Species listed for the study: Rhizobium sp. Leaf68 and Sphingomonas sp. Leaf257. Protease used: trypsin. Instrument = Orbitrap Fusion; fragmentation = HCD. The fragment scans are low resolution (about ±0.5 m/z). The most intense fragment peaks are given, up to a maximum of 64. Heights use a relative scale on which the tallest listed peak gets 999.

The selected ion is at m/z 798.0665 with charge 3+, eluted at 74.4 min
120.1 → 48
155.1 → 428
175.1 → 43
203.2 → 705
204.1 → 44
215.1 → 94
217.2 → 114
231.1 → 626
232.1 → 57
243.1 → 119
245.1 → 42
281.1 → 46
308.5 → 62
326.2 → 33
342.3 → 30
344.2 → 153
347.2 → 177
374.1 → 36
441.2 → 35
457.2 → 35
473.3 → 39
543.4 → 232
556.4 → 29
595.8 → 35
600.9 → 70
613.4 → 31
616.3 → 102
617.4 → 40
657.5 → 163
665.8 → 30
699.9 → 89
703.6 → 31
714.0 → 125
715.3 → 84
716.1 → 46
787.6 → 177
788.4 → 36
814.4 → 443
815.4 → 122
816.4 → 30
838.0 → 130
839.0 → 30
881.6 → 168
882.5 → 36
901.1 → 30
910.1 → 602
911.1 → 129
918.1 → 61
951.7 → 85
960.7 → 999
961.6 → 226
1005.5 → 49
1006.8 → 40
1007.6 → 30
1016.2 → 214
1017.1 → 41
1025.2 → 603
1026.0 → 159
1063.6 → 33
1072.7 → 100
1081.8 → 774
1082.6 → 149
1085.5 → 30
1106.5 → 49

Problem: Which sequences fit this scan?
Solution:
1. VMLETGSTFILDRDPTPGDATR, 0.99

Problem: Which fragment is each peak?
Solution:
120.1: immonium F
175.1: y1
203.2: a2
231.1: b2
326.2: b3-H2O
344.2: b3
347.2: y3
473.3: b4
543.4: y10++
556.4: b5-H2O
600.9: y11++
613.4: b6-H2O
616.3: y6
617.4: y6 iso1
657.5: y12++
714.0: y13++
787.6: y14++
814.4: y8
815.4: y8 iso1
838.0: y15++
881.6: y16++
910.1: y17++
951.7: y18-H2O++
960.7: y18++
1016.2: y19-H2O++
1025.2: y19++
1072.7: y20-H2O++
1081.8: y20++
1085.5: y10

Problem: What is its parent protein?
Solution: Pyruvate kinase (pyk, A0A7Y7QX48, Sphingomonas sanguinis), residues 90 to 111 (shared; other genes: 3).